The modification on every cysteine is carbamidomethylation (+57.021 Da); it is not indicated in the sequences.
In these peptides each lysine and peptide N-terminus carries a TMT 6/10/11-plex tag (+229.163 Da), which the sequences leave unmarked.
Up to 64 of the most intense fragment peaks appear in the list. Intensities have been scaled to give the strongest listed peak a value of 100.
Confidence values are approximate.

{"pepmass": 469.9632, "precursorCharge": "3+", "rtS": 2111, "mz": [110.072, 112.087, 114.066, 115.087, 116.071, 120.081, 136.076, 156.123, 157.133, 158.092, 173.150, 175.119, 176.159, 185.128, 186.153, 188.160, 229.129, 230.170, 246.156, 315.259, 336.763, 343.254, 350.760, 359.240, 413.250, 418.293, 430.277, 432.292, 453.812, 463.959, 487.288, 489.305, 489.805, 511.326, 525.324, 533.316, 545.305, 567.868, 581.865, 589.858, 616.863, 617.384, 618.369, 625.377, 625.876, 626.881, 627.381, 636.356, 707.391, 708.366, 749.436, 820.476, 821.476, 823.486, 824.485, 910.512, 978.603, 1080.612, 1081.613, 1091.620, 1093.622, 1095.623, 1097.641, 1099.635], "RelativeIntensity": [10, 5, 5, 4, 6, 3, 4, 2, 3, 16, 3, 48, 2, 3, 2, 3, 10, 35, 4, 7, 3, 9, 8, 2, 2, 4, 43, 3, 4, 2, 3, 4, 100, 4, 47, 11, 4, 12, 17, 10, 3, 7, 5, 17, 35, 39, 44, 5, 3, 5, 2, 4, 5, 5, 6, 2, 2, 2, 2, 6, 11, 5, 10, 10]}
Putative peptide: IKYDAIAR
Assignment confidence: confident, 99%
Matched intensity: 57%
Backbone bonds with an ion: 7 of 7
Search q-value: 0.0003
Taxon: Rattus norvegicus
Neutral mass: 1406.868 Da
Stretches of unproven order: none
Peak annotations: 112.09 (immonium R-NH3), 136.08 (immonium Y), 157.13 (AI-CO internal), 158.09 (y1-NH3+), 175.12 (y1+), 185.13 (AI internal), 229.13 (y2-NH3+), 230.17 (whole tag), 246.16 (y2+), 315.26 (a1+), 343.25 (b1+), 350.76 (b2++), 359.24 (y3+), 413.25 (y4-NH3+), 430.28 (y4+), 432.29 (b3++), 463.96 (p-H2O+++), 489.81 (b4++), 525.32 (b5++), 533.32 (y7++), 545.31 (y5+), 581.87 (b6++), 617.38 (b7++), 636.36 (KYD internal), 707.39 (KYDA internal), 708.37 (y6+), 978.60 (b4+)

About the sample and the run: Sample organism: Rattus norvegicus. Protease used: trypsin. Data were collected with HCD fragmentation on Q Exactive.